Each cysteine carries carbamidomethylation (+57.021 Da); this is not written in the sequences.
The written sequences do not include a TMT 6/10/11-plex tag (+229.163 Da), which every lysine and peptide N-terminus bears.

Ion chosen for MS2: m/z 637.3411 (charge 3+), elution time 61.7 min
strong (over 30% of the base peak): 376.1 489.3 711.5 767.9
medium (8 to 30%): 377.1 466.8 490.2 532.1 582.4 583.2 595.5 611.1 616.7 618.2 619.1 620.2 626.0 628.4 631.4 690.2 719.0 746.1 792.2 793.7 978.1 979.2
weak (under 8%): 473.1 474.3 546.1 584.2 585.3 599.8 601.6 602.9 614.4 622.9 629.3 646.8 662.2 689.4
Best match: STNPYGEWQEIK [99%]
Calculated mass: 1908.9987 Da; Precursor mass error: +1.4 ppm; Protein match: WW domain-binding protein 4 (Wbp4, Q61048); Taxon: Mus musculus; Neutral mass: 1909.001 Da
What each peak is:
b10 2+	711.5
b11 2+	767.9
y1	376.1
y2	489.3
y3	618.2
y2 isotope	490.2
y4	746.1
y5 2+	466.8
prec-H2O 3+	631.4
b4-H2O	611.1
b5	792.2
b3	532.1
y1 isotope	377.1
y9 2+	690.2
b9 2+	646.8

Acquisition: Source species: Mus musculus. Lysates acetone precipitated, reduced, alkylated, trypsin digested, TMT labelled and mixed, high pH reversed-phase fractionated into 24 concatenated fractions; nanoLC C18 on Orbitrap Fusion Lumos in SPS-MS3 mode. The digest was prepared with trypsin. Fragment ions were generated by CID. Fragment tolerance: 0.5 m/z.